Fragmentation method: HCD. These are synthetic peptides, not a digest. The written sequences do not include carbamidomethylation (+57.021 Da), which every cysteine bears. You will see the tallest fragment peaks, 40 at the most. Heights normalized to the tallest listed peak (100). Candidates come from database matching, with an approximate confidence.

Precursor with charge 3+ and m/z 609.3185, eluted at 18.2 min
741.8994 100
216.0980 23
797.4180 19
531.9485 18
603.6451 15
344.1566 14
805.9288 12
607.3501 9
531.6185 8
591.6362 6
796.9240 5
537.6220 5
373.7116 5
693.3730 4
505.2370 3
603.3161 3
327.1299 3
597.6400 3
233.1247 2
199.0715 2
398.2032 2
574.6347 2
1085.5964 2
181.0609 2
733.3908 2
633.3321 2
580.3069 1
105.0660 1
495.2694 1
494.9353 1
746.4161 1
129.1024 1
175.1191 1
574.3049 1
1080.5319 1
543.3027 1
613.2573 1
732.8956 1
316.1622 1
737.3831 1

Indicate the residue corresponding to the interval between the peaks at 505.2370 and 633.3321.
With a residue mass of 128.0950, lysine (K) matches the gap of 128.0951.

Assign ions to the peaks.
m/z 175.1191: y(1)
m/z 199.0715: b(2)-NH3
m/z 216.0980: b(2)
m/z 316.1622: a(3)
m/z 327.1299: b(3)-NH3
m/z 344.1566: b(3)
m/z 373.7116: y(6)²⁺
m/z 398.2032: internal PGDK
m/z 494.9353: y(13)³⁺
m/z 495.2694: y(13)³⁺ isotope
m/z 505.2370: y(4)
m/z 537.6220: y(14)³⁺
m/z 543.3027: y(9)²⁺
m/z 580.3069: y(15)³⁺
m/z 603.3161: p-H2O³⁺
m/z 603.6451: p-NH3³⁺
m/z 607.3501: y(10)²⁺
m/z 613.2573: b(6)
m/z 633.3321: y(5)
m/z 693.3730: y(12)²⁺
m/z 732.8956: y(13)-H2O²⁺
m/z 733.3908: y(13)-NH3²⁺
m/z 741.8994: y(13)²⁺
m/z 746.4161: y(6)
m/z 796.9240: y(14)-H2O²⁺
m/z 797.4180: y(14)-NH3²⁺
m/z 805.9288: y(14)²⁺
m/z 1080.5319: b(10)
m/z 1085.5964: y(9)

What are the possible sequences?
SQQPGDKPLELKNSER
Reliability: firm, 99%
Competing matches: n/a